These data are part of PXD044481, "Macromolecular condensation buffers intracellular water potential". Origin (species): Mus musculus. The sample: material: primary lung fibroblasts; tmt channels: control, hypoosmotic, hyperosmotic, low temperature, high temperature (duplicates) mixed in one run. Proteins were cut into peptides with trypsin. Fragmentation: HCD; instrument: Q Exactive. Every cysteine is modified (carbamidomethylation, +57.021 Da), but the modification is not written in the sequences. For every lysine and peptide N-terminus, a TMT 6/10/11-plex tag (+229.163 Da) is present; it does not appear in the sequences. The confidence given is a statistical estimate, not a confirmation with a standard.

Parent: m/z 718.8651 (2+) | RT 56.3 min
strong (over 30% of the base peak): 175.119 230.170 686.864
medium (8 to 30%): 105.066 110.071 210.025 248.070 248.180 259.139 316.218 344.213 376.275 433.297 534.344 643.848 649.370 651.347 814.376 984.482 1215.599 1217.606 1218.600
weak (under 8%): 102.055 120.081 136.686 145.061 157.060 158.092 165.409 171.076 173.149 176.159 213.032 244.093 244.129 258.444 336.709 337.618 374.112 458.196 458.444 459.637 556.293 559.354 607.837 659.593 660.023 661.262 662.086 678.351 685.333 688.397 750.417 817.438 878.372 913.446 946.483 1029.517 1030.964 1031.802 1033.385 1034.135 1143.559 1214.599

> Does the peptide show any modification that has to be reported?
Yes; oxidation on M2.

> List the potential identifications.
  NM(+15.99)EEEVAITR	99%

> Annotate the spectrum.
175.119 [y1]; 559.354 [y5]; 688.397 [y6]; 817.438 [y7]; 946.483 [y8]; 344.213 [b1]; 878.372 [b5]; 158.092 [y1-NH3]; 259.139 [y2-NH3]; 1029.517 [y9-CH4SO]; 556.293 [b3-CH4SO]; 685.333 [b4-CH4SO]; 814.376 [b5-CH4SO]; 913.446 [b6-CH4SO]; 984.482 [b7-CH4SO]; 1143.559 [b8-H2O]; 316.218 [a1]; 686.864 [precursor-CH4SO 2+]; 102.055 [Imm-E]; 230.170 [tag ion]